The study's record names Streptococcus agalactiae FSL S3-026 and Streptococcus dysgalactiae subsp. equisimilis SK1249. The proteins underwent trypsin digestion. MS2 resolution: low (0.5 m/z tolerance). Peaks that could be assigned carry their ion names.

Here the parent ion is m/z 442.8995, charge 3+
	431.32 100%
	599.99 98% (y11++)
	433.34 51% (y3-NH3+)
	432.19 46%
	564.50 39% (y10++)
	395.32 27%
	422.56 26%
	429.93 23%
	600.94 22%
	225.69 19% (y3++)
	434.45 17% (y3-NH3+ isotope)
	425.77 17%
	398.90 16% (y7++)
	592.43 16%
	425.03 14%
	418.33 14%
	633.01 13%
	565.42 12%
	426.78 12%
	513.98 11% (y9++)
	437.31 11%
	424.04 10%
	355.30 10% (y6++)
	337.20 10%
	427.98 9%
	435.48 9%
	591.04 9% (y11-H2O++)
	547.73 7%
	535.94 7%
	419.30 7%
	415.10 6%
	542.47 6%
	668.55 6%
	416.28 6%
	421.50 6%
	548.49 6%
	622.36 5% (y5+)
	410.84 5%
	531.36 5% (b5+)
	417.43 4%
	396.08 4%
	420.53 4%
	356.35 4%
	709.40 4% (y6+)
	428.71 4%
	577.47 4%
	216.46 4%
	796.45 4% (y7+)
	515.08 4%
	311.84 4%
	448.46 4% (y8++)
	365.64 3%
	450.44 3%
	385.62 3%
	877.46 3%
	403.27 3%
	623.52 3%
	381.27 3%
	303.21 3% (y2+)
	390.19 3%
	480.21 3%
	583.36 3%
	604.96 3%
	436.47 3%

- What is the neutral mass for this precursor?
  The calculation (m/z − 1.00728) × 3 returns 1325.677 Da.

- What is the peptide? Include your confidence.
  KATMVSSGDFKR
Estimated confidence: 99%

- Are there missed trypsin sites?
  2 in total, after K1 and K11.

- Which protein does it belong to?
  Large ribosomal subunit protein bL35 (rpmI, Q8E4E8, Streptococcus agalactiae), residues 46 to 57.

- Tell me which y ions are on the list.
  y2, y3, y5, y6, y7, y8, y9, y10 and y11.